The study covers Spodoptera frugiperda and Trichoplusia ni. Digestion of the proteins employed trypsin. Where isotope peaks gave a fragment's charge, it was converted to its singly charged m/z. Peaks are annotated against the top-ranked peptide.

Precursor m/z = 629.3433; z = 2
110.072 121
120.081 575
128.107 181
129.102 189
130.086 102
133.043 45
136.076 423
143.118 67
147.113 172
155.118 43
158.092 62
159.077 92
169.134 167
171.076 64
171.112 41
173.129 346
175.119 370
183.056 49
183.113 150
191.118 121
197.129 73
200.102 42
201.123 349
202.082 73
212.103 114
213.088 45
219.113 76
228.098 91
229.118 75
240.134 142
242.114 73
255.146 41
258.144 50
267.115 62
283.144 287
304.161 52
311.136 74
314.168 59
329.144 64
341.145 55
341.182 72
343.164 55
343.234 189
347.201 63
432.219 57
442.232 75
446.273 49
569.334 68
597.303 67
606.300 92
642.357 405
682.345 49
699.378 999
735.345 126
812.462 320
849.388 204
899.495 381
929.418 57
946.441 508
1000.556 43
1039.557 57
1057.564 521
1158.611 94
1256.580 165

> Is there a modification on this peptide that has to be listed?
No, none to report.

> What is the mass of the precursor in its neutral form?
A neutral mass of 1256.672 Da follows from (m/z − 1.00728) × 2.

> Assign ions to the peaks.
175.119 is y1, 304.161 is y2, 432.219 is y3, 642.357 is y5, 699.378 is y6, 812.462 is y7, 899.495 is y8, 1057.564 is y10, 1158.611 is y11, 201.123 is b2, 258.144 is b3, 158.092 is y1-NH3, 1039.557 is y10-H2O, 183.113 is b2-H2O, 240.134 is b3-H2O, 341.182 is b4-H2O, 173.129 is a2, 143.118 is internal LG-CO, 159.077 is internal TG, 171.112 is internal LG

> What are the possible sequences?
VTGTSLGPIQER (near certain)